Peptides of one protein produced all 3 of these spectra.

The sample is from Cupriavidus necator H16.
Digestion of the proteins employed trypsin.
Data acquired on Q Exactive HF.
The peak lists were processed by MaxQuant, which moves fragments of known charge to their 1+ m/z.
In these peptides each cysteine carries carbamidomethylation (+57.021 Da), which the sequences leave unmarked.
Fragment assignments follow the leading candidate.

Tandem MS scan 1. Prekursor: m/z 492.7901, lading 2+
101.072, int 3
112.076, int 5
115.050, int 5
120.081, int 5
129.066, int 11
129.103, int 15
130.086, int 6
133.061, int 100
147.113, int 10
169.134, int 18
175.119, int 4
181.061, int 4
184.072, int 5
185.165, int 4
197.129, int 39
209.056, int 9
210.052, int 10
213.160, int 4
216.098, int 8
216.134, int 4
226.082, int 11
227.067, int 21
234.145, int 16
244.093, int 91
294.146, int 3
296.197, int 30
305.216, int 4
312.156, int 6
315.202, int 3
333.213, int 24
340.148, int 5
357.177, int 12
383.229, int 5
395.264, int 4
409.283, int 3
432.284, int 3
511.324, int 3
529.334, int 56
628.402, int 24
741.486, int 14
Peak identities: y1 at 147.113, y2 at 234.145, y3 at 333.213, y4 at 432.284, y5 at 529.334, y6 at 628.402, y7 at 741.486, b2 at 244.093, b3 at 357.177, y1-H2O at 129.103, y1-NH3 at 130.086, y2-H2O at 216.134, y3-H2O at 315.202, y5-H2O at 511.324, b2-H2O at 226.082, b2-NH3 at 227.067, b3-NH3 at 340.148, a2 at 216.098, internal-VP-CO at 169.134, internal-IV-CO at 185.165, internal-VP at 197.129, internal-IV at 213.160, internal-VPV at 296.197, internal-PVVS at 383.229, internal-VPVV at 395.264, internal-IVPV at 409.283, imm. Q at 101.072
Proposed peptide: DQIVPVVSK - 99%

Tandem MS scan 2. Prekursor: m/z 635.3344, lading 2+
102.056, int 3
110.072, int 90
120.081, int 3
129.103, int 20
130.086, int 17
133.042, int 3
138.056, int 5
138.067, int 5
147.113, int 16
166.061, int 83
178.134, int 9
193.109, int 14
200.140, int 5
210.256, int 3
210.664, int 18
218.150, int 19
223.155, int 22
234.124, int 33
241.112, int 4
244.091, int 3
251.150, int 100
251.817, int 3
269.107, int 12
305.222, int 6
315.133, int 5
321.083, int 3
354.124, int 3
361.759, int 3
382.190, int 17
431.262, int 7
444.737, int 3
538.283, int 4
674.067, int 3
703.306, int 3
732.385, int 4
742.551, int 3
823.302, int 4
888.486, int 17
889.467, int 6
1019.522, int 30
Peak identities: y1 at 147.113, y2 at 218.150, y4 at 431.262, y7 at 732.385, y9 at 888.486, y9²⁺ at 444.737, y10 at 1019.522, b2 at 251.150, b3 at 382.190, b5 at 538.283, y1-H2O at 129.103, y1-NH3 at 130.086, y2-H2O at 200.140, a2 at 223.155, internal-HM-CO at 241.112, internal-EN at 244.091, internal-HM at 269.107, internal-AEN at 315.133, imm. E at 102.056, imm. H at 110.072
Proposed peptide: IHMGVTAENVAK - 99%

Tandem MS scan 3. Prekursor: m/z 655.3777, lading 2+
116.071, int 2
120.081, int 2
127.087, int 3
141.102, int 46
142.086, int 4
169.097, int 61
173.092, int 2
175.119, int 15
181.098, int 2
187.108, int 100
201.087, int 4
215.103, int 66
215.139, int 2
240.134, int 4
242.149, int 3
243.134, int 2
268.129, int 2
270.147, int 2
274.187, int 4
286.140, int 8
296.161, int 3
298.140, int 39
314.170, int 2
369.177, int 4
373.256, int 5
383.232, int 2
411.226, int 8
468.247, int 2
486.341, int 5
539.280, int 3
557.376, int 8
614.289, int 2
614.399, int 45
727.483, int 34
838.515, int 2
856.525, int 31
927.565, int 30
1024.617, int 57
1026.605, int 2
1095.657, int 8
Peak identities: y1 at 175.119, y2 at 274.187, y3 at 373.256, y4 at 486.341, y5 at 557.376, y6 at 614.399, y7 at 727.483, y8 at 856.525, y9 at 927.565, y10 at 1024.617, y11 at 1095.657, b2 at 215.103, b3 at 286.140, y8-H2O at 838.515, b3-H2O at 268.129, a2 at 187.108, internal-AP-CO at 141.102, internal-AP at 169.097, internal-AE-CO at 173.092, internal-AE at 201.087, internal-EL-CO at 215.139, internal-APA at 240.134, internal-LGA at 242.149, internal-EL at 243.134, internal-AEL-H2O at 296.161, internal-PAE at 298.140, internal-AEL at 314.170, internal-APAE at 369.177, internal-PAEL at 411.226, internal-PAELG at 468.247, internal-PAELGA at 539.280
Proposed peptide: DVAPAELGALVVR - 99%

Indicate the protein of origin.
Beta-ketothiolase BktB (bktB, Q0KBP1).

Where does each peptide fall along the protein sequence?
DVAPAELGALVVR (24-36), IHMGVTAENVAK (156-167), DQIVPVVSK (198-206).

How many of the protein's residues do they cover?
In residues: 34 of 394, or 9%.